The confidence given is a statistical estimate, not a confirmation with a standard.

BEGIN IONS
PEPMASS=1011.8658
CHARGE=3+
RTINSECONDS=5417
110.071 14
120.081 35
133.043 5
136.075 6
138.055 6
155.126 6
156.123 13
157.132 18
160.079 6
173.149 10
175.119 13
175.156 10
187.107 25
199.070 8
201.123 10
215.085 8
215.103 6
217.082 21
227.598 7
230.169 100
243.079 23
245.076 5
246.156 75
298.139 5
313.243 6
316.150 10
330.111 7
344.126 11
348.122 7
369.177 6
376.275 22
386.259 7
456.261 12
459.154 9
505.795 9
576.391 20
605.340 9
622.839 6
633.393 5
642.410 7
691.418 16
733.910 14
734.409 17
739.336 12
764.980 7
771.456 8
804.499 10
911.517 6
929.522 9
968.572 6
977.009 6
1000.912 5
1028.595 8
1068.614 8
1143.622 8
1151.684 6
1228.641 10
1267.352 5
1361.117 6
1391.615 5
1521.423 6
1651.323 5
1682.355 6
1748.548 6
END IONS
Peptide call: K(tmt)VNAEGTVDTVFSEVC(cam)TYLDSLK(tmt), probability 90%; alternatively (tmt)-KVNAEGTVDTVFSEVC(cam)TYLDSLK(tmt), probability 10%
Positional isomers that this scan does not fully resolve.
Molecular formula: C128[13C]8H219N29[15N]2O44S; Calculated mass: 3032.5782 Da; Precursor mass error: -0.9 ppm; Intensity explained: 41%; Bonds covered: 12 of 22; From protein: Adenylate kinase isoenzyme 1 (Ak1, Q9R0Y5); Observed mass: 3032.576 Da; Order not fixed by the main ion series: K1-A4, G6-T7, V11-V15, T17-Y18, S21-L22
Fragment ions under the best match: immonium F 120.081 | immonium C(cam) 133.043 | immonium Y 136.075 | cleaved tag 230.169 | int. TVD-H2O 298.139 | int. TVD 316.150 | y1 376.275 | b7-H2O^2 456.261 | b8-H2O^2 505.795 | y3 576.391 | b10^2 622.839 | b4 642.410 | y4 691.418 | b5 771.456 | y5 804.499 | b7-H2O 911.517 | b7 929.522 | b8 1028.595 | y7 1068.614 | b9 1143.622 | y8 1228.641

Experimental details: The origin of the sample is Mus musculus. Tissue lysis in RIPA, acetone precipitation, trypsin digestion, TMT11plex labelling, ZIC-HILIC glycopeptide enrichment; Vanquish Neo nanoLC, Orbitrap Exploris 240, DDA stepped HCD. Sample conditions: strain: C57BL/6N; sex: male and female mixed in TMT set. Enzyme used for proteolysis: trypsin. For these measurements the instrument was Orbitrap Exploris 240 and fragmentation was done by HCD.